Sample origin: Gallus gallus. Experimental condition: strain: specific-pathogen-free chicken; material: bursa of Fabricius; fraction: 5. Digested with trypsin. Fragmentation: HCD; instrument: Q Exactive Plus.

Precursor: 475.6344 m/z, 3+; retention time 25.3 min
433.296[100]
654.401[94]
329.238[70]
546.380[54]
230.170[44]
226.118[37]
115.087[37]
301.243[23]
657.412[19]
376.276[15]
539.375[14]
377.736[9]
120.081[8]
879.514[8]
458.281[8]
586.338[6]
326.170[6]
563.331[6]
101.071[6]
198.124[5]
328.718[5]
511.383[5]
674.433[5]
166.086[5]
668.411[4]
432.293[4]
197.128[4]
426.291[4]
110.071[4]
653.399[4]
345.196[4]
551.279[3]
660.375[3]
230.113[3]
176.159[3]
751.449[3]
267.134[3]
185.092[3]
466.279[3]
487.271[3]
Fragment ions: 376.28 [y1], 433.30 [y2], 546.38 [y3], 674.43 [y4], 329.24 [b1], 426.29 [b2], 539.38 [b3], 654.40 [b4], 751.45 [b5], 879.51 [b6], 657.41 [y4-NH3], 377.74 [y5-NH3++], 301.24 [a1], 511.38 [a3], 198.12 [internal-PQ-CO], 226.12 [internal-PQ], 326.17 [internal-PLD], 551.28 [internal-PLDPQ], 101.07 [immonium Q], 230.17 [tag ion]
Candidate peptides:
- [TMT6plex]-VPLDPQIGK[TMT6plex] 99%
Modified residues: a TMT 6/10/11-plex tag on the N-terminus and a TMT 6/10/11-plex tag on K9 | Chemical formula: C60[13C]8H115N13[15N]2O17 | Monoisotopic mass: 1423.8804 Da | Explained intensity: 81% | Measured neutral mass: 1423.881 Da | Order taken from the database: none